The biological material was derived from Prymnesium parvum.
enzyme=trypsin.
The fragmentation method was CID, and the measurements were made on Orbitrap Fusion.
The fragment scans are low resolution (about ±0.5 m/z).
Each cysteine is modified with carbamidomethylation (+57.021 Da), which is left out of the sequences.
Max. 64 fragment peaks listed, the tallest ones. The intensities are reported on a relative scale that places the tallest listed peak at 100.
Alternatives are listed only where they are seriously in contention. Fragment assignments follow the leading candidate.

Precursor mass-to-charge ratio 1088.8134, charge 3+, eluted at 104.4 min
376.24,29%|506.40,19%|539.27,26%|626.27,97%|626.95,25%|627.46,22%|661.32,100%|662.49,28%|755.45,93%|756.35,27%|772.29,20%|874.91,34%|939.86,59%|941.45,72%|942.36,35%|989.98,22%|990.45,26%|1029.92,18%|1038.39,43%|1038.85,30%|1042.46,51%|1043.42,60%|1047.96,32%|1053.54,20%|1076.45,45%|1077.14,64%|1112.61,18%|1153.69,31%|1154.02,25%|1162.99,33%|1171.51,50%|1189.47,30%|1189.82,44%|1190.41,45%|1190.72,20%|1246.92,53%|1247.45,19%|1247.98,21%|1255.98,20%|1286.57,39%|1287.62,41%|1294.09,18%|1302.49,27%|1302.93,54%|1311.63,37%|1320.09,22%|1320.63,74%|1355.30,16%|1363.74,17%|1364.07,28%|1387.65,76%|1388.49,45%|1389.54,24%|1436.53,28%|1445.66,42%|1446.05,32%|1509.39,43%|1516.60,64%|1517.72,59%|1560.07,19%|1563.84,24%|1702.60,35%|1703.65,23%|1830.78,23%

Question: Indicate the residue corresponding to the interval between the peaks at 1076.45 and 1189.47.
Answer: The gap is 113.02, which matches leucine or isoleucine (L/I), residue mass 113.08.

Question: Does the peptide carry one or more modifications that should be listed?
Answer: No.

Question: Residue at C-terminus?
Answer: Lysine (K).

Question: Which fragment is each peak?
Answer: y3 +QTK 376.24 | y4 +Y 539.27 | y5 +S 626.27 | y6 +E 755.45 | y7 +W 941.45 | y8 +T 1042.46 | y9 +E 1171.51 | y10 +D 1286.57 | y11 +T 1387.65 | y12 +E 1516.60 | y13 +W 1702.60 | y14 +Q 1830.78 | y17²⁺ +GTS 1038.39 | y22²⁺ 1302.93 | b5 661.32 | b9 1076.45 | b10 +L 1189.47 | b15²⁺ 874.91 | b16²⁺ +E 939.86 | b17²⁺ +T 990.45 | b18²⁺ +D 1047.96 | b20²⁺ +ET 1162.99 | b21²⁺ +W 1255.98 | b22²⁺ +E 1320.09 | b23²⁺ +S 1364.07 | b25²⁺ +YQ 1509.39 | b26²⁺ +T 1560.07 | b20-H2O²⁺ 1153.69 | y17-NH3²⁺ or y17-H2O²⁺ 1029.92 | b5 isotope 662.49 | y6 isotope 756.35 | y7 isotope 942.36 | y11 isotope 1388.49 | y12 isotope 1517.72 | y13 isotope 1703.65

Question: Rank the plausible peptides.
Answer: RPDYEPGNFLGTSQWETDETWESYQTK, probability 99%

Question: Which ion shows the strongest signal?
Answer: mz=661.32; ion=b5; description=the first 5 residues (RPDYE), charge 1+

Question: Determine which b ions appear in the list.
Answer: b5, b9, b10, b15, b16, b17, b18, b20, b21, b22, b23, b25 and b26.